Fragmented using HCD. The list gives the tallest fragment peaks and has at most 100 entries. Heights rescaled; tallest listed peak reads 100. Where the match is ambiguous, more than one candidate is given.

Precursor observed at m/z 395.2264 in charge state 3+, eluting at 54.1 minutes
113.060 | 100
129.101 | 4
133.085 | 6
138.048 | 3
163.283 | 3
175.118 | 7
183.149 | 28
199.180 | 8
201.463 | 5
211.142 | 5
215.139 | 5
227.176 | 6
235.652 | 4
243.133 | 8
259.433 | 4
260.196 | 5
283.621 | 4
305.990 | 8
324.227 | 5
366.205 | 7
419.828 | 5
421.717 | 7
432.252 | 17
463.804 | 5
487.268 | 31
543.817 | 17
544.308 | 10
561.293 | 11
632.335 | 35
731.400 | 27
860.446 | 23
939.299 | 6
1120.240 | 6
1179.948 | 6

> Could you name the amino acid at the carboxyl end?
Arginine, i.e. R.

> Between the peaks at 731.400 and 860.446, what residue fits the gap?
Measured gap 129.046 versus residue mass 129.043: a match to glutamate (E).

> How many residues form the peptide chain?
Length: 10 residues.

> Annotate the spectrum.
175.118: y1 +R | 432.252: y3 +KE | 561.293: y4 +E | 632.335: y5 +A | 731.400: y6 +V | 366.205: y6^2+ | 860.446: y7 +E | 487.268: y8^2+ +L | 543.817: y9^2+ +L | 211.142: b2 +PL | 324.227: b3 +L | 421.717: y7-18^2+ | 183.149: a2 | 199.180: LL-28 internal | 215.139: LE-28 internal | 227.176: LL internal | 243.133: LE internal

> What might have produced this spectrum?
PLLEVAEKER (very high, 99%)

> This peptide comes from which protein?
Olfactomedin-like protein 3 (OLFML3, Q9NRN5), residues 64 to 73.

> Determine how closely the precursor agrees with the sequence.
Taking 395.2276 as the calculated m/z, the error equals -2.9 ppm.

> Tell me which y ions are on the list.
y1, y3, y4, y5, y6, y7, y8 and y9.

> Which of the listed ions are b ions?
b2 and b3.